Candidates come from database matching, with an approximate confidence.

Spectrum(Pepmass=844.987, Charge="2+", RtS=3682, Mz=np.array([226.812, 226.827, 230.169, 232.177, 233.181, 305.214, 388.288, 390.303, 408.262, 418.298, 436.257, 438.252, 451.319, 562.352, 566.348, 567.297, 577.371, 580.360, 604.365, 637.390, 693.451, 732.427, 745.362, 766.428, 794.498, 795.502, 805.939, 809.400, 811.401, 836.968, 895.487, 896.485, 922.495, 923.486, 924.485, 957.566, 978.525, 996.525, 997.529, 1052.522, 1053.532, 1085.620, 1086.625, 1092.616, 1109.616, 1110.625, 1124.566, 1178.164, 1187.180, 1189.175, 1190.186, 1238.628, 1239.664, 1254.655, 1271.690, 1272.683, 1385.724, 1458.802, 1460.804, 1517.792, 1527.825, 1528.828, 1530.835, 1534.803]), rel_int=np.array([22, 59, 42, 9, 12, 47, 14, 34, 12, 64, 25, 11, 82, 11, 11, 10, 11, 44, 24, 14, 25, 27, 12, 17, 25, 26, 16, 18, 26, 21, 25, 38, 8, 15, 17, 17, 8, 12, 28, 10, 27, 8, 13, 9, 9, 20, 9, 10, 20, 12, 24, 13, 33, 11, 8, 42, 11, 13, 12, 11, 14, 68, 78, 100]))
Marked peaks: y1 = 451.319; y2 = 580.360; y3 = 693.451; y4 = 794.498; y5 = 957.566; y6 = 1085.620; y8 = 1271.690; b1 = 418.298; b3 = 604.365; b4 = 732.427; b5 = 895.487; b6 = 996.525; b7 = 1109.616; y2-H2O = 562.352; y8-NH3 = 1254.655; b6-H2O = 978.525; a1 = 390.303; whole tag = 305.214; y4+i = 795.502
Putative IDs:
1. [+304.2071]-IGEQYTIEK[+304.2071]: 0.99
Molecular formula: C64[13C]14H127N13[15N]4O23 | Monoisotopic mass: 1687.9642 Da | Cleavages seen: 7 of 8 | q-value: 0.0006 | From protein: ABC-type organic solvent resistance transport system ATP-binding protein (Bd3412, Q6MHX2) | Residues: 222-230 | Observed mass: 1687.959 Da

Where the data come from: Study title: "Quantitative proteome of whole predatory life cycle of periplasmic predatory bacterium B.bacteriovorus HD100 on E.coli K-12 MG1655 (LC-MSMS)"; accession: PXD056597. The biological material was derived from Bdellovibrio bacteriovorus HD100. Sample conditions: strain: HD100 and K-12 MG1655; material: cell pellet; genotype: wild type; medium: Ca/HEPES buffer. Digestion protease: trypsin. Measurements were performed with Orbitrap Fusion Lumos as the instrument.